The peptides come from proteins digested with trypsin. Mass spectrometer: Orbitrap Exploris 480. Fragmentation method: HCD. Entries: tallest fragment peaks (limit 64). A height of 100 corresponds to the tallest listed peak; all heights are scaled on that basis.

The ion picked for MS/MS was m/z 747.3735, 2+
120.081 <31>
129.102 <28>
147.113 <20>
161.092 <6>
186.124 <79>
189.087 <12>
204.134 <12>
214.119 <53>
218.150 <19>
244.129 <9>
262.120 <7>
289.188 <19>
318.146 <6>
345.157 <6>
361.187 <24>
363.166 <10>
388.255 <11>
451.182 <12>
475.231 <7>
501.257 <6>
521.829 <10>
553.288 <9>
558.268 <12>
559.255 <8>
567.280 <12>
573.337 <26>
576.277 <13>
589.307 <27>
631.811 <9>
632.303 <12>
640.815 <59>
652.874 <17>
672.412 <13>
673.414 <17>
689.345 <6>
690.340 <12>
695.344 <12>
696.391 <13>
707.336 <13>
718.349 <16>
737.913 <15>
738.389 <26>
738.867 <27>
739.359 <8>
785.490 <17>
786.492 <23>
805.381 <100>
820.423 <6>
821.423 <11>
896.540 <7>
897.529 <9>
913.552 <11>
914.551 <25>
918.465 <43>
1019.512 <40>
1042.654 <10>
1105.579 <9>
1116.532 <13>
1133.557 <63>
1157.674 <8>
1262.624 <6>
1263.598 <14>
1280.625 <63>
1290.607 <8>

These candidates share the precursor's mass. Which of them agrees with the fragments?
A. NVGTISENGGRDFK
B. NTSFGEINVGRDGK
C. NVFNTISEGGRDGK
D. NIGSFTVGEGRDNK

Candidate C. The b and y ions that match come to 5 for A, 4 for B, 16 for C and 4 for D.

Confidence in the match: 0.99
Peaks accounted for: Imm-F 120.081, y1-18 129.102, y1 147.113, a2 186.124, y2 204.134, b2 214.119, internal FN 262.120, internal FNT-18 345.157, b3 361.187, internal FNT 363.166, b4 475.231, y10-18^2 501.257, b5-18 558.268, b5-17 559.255, y11^2 567.280, b5 576.277, y6 589.307, y12-18^2 631.811, y12-17^2 632.303, y12^2 640.815, y7 718.349, y8 805.381, y9 918.465, y10 1019.512, y11-17 1116.532, y11 1133.557, y12-18 1262.624, y12-17 1263.598, y12 1280.625, b12 1290.607